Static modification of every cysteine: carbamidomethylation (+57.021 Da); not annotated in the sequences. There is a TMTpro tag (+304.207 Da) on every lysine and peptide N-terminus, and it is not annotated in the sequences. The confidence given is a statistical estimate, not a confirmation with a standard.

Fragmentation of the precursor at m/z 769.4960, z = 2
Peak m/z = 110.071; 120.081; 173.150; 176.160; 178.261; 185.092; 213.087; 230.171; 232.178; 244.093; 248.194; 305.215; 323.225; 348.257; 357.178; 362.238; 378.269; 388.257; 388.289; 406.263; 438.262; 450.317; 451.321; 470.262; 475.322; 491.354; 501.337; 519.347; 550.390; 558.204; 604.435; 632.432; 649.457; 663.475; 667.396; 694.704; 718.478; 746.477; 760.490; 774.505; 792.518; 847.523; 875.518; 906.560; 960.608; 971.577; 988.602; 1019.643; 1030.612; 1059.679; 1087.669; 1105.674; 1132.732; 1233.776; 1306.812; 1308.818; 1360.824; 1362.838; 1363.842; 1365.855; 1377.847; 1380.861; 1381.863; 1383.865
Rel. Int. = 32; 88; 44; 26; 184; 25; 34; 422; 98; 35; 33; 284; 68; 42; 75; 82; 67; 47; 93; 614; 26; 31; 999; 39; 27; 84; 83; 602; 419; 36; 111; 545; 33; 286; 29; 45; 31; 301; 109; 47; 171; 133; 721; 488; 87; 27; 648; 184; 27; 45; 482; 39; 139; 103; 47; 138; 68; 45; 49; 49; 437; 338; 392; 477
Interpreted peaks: [(244.09, "internal NE"), (305.22, "whole tag"), (357.18, "internal INE"), (378.27, "a1"), (406.26, "b1"), (451.32, "y1"), (470.26, "internal LINE"), (491.35, "a2"), (501.34, "b2-18"), (519.35, "b2"), (550.39, "y2"), (604.44, "a3"), (632.43, "b3"), (663.48, "y3"), (718.48, "a4"), (746.48, "b4"), (760.49, "precursor-18^2"), (774.51, "y4-18"), (792.52, "y4"), (847.52, "a5"), (875.52, "b5"), (906.56, "y5"), (960.61, "a6"), (971.58, "b6-17"), (988.60, "b6"), (1019.64, "y6"), (1059.68, "a7"), (1087.67, "b7"), (1132.73, "y7")]
Candidate sequences:
* TLINELVK | 99%
Modifications: only the fixed ones
Mass error: +2.5 ppm
From protein: Cytoplasmic dynein 1 heavy chain 1 (Dync1h1, Q9JHU4)
Protein's organism: Mus musculus

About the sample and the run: Taxonomy: Mus musculus. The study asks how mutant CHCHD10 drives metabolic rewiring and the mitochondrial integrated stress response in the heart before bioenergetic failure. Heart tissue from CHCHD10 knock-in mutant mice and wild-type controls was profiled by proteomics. Conditions of this sample: material: heart. Proteins were digested with trypsin. Measured on Orbitrap Fusion Lumos (HCD).